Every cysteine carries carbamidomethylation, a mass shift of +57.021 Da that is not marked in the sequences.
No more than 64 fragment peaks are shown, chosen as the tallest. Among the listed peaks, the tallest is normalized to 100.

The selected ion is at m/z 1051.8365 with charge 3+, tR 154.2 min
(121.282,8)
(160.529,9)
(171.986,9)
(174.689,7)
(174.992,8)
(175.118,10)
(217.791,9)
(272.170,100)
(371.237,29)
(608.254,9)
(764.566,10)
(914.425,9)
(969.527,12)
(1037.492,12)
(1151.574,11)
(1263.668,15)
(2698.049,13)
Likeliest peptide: (-17.03)-QNIAETLHFLLCGASNGSCQEQIDLVPR [60%]
Precursor neutral mass: 3152.488 Da
Fragment annotation: y1 at 175.118, y2 at 272.170, y3 at 371.237, y8 at 969.527, b9 at 1037.492, b11 at 1263.668

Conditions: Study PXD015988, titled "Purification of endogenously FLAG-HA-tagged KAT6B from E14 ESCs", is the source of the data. The sample was prepared from Mus musculus. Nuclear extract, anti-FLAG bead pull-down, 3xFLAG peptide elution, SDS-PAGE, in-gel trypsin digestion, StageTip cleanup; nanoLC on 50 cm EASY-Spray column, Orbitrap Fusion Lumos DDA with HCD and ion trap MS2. The sample: strain: E14 embryonic stem cells; material: nuclear extract; genotype: endogenous N-terminal FLAG-HA-tagged Kat6b; treatment: FLAG affinity purification, bait KAT6B; extract: anti-FLAG pull-down eluate, in-gel trypsin digest. Proteins were digested with trypsin. The instrument was Orbitrap Fusion Lumos, and the fragmentation method was HCD.